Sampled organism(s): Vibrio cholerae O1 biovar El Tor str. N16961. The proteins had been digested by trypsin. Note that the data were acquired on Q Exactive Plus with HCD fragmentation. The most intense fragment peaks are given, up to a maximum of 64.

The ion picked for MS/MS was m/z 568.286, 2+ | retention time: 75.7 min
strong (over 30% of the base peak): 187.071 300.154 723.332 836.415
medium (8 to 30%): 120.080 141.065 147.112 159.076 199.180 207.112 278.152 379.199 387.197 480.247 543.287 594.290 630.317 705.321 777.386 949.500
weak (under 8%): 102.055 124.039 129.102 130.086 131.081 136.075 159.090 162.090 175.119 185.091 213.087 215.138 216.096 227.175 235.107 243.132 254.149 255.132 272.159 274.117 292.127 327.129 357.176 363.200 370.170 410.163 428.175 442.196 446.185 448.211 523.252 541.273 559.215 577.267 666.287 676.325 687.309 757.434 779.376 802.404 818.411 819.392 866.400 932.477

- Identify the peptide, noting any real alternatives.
  GELIENTTMK (confidence 99%)

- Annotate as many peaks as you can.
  {"immonium E": 102.055, "y1-H2O": 129.102, "y1-NH3": 130.086, "y1": 147.112, "a2": 159.076, "b2": 187.071, "internal-LI-CO": 199.180, "internal-EL-CO": 215.138, "internal-NT": 216.096, "internal-LI": 227.175, "internal-EL": 243.132, "a3": 272.159, "y2": 278.152, "b3": 300.154, "internal-IEN": 357.176, "y3": 379.199, "internal-ENTT": 446.185, "y4": 480.247, "y5-NH3": 577.267, "y5": 594.290, "y6-H2O": 705.321, "y6": 723.332, "y7-H2O": 818.411, "y7-NH3": 819.392, "y7": 836.415, "y8-NH3": 932.477, "y8": 949.500}

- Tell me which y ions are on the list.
  y1, y2, y3, y4, y5, y6, y7 and y8.